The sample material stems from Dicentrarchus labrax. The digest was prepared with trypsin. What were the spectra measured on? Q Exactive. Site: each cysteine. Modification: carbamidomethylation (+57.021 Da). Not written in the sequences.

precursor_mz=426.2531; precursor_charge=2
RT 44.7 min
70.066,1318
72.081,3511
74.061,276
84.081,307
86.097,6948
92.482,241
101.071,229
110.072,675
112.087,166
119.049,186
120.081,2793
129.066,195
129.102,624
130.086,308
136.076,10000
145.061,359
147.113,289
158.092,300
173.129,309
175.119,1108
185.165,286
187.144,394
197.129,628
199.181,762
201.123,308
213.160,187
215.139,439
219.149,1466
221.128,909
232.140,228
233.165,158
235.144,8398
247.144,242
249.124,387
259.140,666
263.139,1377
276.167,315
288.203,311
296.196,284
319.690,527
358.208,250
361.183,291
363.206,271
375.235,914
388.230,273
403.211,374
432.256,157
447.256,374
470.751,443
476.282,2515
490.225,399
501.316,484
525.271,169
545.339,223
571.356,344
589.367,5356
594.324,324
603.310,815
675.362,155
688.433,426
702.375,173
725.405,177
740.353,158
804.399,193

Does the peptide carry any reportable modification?
No, none.

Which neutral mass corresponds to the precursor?
Multiplying (m/z − 1.00728) by 2 gives a neutral mass of 850.492 Da.

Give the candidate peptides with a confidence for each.
YVLTVTR, confident

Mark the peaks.
immonium V (72.081), immonium T (74.061), immonium L/I (86.097), immonium R-17 (112.087), immonium Y (136.076), y1-17 (158.092), internal TV-28 (173.129), y1 (175.119), internal VL-28 (185.165), internal LT-28 (187.144), internal LT-18 (197.129), internal TV (201.123), internal VL (213.160), internal LT (215.139), a2 (235.144), y2-17 (259.140), b2 (263.139), y2 (276.167), y3 (375.235), y4 (476.282), y5-18 (571.356), y5 (589.367), y6 (688.433)
Probably co-isolated: FVLEEGR, charge 2, m/z 425.23; its peaks: y2 (232.140), b2 (247.144), y3 (361.183), y4 (490.225), y5 (603.310), y6 (702.375)